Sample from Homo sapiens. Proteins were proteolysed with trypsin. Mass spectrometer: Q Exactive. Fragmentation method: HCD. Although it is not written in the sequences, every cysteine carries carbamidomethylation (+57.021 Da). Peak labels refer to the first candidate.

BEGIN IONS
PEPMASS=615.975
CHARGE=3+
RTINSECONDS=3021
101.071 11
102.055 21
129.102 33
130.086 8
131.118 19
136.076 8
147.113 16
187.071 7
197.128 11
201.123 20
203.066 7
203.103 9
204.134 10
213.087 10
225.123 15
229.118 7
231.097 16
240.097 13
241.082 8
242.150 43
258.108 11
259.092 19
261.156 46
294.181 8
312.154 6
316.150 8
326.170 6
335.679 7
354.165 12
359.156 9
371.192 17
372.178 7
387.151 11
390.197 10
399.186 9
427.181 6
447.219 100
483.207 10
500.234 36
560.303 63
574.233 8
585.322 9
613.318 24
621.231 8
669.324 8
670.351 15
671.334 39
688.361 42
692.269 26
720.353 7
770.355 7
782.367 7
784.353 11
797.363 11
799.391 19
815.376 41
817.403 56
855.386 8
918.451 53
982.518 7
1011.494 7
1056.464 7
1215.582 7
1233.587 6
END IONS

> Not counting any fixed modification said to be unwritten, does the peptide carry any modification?
No, nothing to report.

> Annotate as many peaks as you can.
101.071 [imm Q]; 102.055 [imm E]; 129.102 [y1-H2O]; 130.086 [y1-NH3]; 147.113 [y1]; 187.071 [int. GE]; 201.123 [int. IS]; 203.066 [int. SD]; 203.103 [int. TE-CO]; 204.134 [y2]; 213.087 [int. TE-H2O]; 225.123 [b2-NH3]; 229.118 [int. DL]; 231.097 [int. TE]; 240.097 [int. QE-H2O]; 241.082 [int. EE-H2O]; 242.150 [b2]; 258.108 [int. QE]; 259.092 [int. EE]; 261.156 [y3]; 316.150 [int. ISD]; 335.679 [y7-H2O 2+]; 354.165 [b3-NH3]; 359.156 [int. TEQ]; 371.192 [b3]; 372.178 [int. EEI]; 387.151 [int. QEE]; 390.197 [y4]; 447.219 [y5]; 483.207 [b4-NH3]; 500.234 [b4]; 560.303 [y6]; 585.322 [a5]; 613.318 [b5]; 670.351 [y7-H2O]; 671.334 [y7-NH3]; 688.361 [y7]; 797.363 [b7-H2O]; 799.391 [y8-H2O]; 815.376 [b7]; 817.403 [y8]; 918.451 [y9]; 1011.494 [b9-H2O]; 1215.582 [y12-H2O]; 1233.587 [y12]

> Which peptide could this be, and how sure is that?
#1 LQEEISDLTEQLGEGGK - 0.99

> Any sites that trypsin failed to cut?
Missed cleavages: none.

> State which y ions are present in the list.
y1, y2, y3, y4, y5, y6, y7, y8, y9 and y12.